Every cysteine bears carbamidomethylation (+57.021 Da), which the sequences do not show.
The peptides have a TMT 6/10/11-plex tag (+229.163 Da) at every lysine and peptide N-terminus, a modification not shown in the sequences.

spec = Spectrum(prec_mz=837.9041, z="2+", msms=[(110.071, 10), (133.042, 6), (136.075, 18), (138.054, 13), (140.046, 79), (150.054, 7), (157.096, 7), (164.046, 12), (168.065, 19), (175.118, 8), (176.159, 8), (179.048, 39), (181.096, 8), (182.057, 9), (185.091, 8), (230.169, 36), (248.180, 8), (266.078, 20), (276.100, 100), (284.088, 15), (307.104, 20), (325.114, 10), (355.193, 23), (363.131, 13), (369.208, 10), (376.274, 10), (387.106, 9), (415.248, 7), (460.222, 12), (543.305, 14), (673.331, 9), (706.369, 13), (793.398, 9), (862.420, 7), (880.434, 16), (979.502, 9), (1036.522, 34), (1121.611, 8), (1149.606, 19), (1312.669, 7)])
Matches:
1. GQQYSSVGLYSPC: 99%
Precursor error: +0.9 ppm; Matched intensity: 54%; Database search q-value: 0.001; Protein's organism: Nematostella vectensis; Specificity: one end was not made by the enzyme; Stretches of unproven order: G1-Q2
Annotated peaks: 179.048: y1 | 276.100: y2 | 363.131: y3 | 415.248: b2 | 543.305: b3 | 706.369: b4 | 793.398: b5 | 880.434: b6 | 979.502: b7 | 1036.522: b8 | 1149.606: b9 | 1312.669: b10 | 862.420: b6-H2O | 1121.611: a9 | 157.096: int VG | 185.091: int SP | 133.042: imm(C(cam)) | 136.075: imm(Y) | 230.169: tag ion

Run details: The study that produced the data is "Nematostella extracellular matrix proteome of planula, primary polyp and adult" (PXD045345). Taxon: Nematostella vectensis. Sample details: material: decellularized mesoglea (extracellular matrix). Digestion enzyme: trypsin. Measurements were performed with Q Exactive as the instrument.